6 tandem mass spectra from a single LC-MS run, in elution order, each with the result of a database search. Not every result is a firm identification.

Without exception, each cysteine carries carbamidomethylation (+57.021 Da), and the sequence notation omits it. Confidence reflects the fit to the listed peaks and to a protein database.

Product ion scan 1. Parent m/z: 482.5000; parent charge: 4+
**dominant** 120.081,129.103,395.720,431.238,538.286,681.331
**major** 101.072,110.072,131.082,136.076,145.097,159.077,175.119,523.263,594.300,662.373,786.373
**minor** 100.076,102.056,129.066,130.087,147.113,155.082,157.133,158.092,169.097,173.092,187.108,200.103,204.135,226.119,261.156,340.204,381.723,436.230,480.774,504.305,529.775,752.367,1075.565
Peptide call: RPLHSAQAVDVASASNFR at M+1
Certainty: 90%
Alternative assignments: none
Formula: C82H132N28O26
Order not fixed by the main ion series: R1-H4, S5-A6, N16-F17
Peak labels:
- 175.119: y1
- 436.230: y3
- 523.263: y4
- 594.300: y5
- 681.331: y6
- 752.367: y7
- 504.305: b4
- 662.373: b6
- 395.720: b7++
- 431.238: b8++
- 480.774: b9++
- 1075.565: b10
- 538.286: b10++
- 158.092: y1-NH3
- 529.775: b10-NH3++
- 131.082: int. SA-CO
- 159.077: int. SA
- 200.103: int. AQ
- 101.072: immonium Q
- 110.072: immonium H
- 120.081: immonium F

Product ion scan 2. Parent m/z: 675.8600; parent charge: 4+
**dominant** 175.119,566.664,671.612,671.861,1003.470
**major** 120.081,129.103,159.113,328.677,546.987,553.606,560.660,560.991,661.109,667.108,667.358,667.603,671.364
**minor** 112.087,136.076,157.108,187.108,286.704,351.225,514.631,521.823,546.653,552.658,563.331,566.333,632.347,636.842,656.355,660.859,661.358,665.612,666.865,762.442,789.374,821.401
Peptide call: SVTSREEVDVRREDLVEEIKRR
Certainty: 90%
Alternative assignments: none
Formula: C111H194N38O40
Order not fixed by the main ion series: S1-V2, T3-E7, V8-D9, V10-D14, L15-E17, I19-R21
Peak labels:
- 175.119: y1
- 286.704: y4++
- 351.225: y5++
- 521.823: y8++
- 566.664: y13+++
- 187.108: b2
- 789.374: b7
- 1003.470: b9
- 553.606: b14+++
- 157.108: y1-H2O
- 821.401: b14-NH3++
- 159.113: a2
- 671.364: prec-H2O++++
- 671.612: prec-NH3++++
- 112.087: immonium R-NH3
- 671.861: prec-NH3++++ M+1

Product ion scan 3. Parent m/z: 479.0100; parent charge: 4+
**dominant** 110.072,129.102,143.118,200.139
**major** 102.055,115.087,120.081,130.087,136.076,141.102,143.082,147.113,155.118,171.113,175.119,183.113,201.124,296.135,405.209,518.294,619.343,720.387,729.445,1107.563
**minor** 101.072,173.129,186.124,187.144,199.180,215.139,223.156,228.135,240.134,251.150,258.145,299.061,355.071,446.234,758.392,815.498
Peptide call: NIGISAHIDSGKTTLTER
Certainty: 90%
Alternative assignments: none
Formula: C80H137N25O29
Order not fixed by the main ion series: N1-I2, G3-I4, S5-I8, D9-K12, T16-E17
Peak labels:
- 175.119: y1
- 405.209: y3
- 518.294: y4
- 619.343: y5
- 720.387: y6
- 1107.563: y10
- 758.392: y14++
- 228.135: b2
- 200.139: a2
- 240.134: int. GIS-H2O
- 258.145: int. GIS
- 296.135: int. SAH
- 102.055: immonium E
- 110.072: immonium H

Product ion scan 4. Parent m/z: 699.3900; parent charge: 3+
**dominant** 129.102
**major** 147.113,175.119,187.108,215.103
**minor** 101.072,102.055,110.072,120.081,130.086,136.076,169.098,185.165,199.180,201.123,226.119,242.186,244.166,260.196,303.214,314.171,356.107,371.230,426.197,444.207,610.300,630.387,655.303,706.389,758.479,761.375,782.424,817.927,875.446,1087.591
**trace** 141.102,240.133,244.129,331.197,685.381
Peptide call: LKEDKAPQVDVDKAVAELK
Certainty: 90%
Alternative assignments: none
Formula: C92H158N24O31
Order not fixed by the main ion series: L1-K2, D4-A6, P7-V9, D10-D12, A14-E17
Peak labels:
- 147.113: y1
- 260.196: y2
- 630.387: y6
- 758.479: y7
- 1087.591: y10
- 706.389: y13++
- 242.186: b2
- 371.230: b3
- 685.381: b6
- 129.102: y1-H2O
- 130.086: y1-NH3
- 101.072: immonium Q
- 102.055: immonium E

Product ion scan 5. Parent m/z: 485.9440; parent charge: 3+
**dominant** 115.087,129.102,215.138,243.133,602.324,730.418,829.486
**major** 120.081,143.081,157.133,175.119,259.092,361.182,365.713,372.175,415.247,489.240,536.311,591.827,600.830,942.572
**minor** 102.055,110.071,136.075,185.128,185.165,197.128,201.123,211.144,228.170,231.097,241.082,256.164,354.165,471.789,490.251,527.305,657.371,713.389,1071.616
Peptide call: AALEELVKLQGER
Certainty: 99%
Alternative assignments: none
Formula: C63H110N18O21
Order not fixed by the main ion series: G11-E12
Peak labels:
- 175.119: y1
- 361.182: y3
- 489.240: y4
- 602.324: y5
- 730.418: y6
- 365.713: y6++
- 829.486: y7
- 415.247: y7++
- 942.572: y8
- 471.789: y8++
- 1071.616: y9
- 536.311: y9++
- 600.830: y10++
- 657.371: y11++
- 143.081: b2
- 256.164: b3
- 713.389: y6-NH3
- 527.305: y9-H2O++
- 591.827: y10-H2O++
- 115.087: a2
- 228.170: a3
- 157.133: int. AL-CO
- 185.128: int. AL
- 215.138: int. LE-CO
- 231.097: int. EE-CO
- 241.082: int. EE-H2O
- 243.133: int. LE
- 259.092: int. EE
- 354.165: int. LEE-H2O
- 372.175: int. LEE
- 102.055: immonium E

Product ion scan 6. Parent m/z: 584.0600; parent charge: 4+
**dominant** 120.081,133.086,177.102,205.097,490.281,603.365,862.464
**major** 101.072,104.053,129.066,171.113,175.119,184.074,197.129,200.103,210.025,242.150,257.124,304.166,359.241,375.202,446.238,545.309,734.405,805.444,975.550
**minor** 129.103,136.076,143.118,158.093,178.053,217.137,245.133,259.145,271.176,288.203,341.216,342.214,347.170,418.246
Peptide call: GFVAAVVN[Deamidated]GSAQGAQIGAMLMAIR
Certainty: 80%
Alternative assignments: GFVAAVVNGSAQ[Deamidated]GAQIGAMLMAIR (prob. 10%); GFVAAVVNGSAQGAQ[Deamidated]IGAMLMAIR (prob. 5%); GFVAAVVNGSAQGAQIGAMLMAIR at M+1 (prob. 5%)
Peak labels, taking the likeliest candidate:
- 175.119: y1
- 288.203: y2
- 359.241: y3
- 490.281: y4
- 603.365: y5
- 734.405: y6
- 805.444: y7
- 862.464: y8
- 975.550: y9
- 205.097: b2
- 304.166: b3
- 375.202: b4
- 446.238: b5
- 545.309: b6
- 158.093: y1-NH3
- 271.176: y2-NH3
- 342.214: y3-NH3
- 177.102: a2
- 418.246: a5
- 129.066: int. GA
- 143.118: int. VA-CO
- 171.113: int. VA
- 200.103: int. AQ
- 217.137: int. ML-CO
- 242.150: int. QI
- 245.133: int. ML
- 257.124: int. AQG
- 341.216: int. VAAV
- 101.072: immonium Q
- 104.053: immonium M
- 120.081: immonium F

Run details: Sample: Homo sapiens. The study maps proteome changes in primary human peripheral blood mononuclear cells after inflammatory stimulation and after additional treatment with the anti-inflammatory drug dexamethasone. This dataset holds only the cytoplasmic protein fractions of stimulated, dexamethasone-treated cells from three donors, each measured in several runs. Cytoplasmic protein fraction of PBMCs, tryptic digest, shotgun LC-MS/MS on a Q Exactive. Cleaved with trypsin. Ion dissociation was performed by HCD.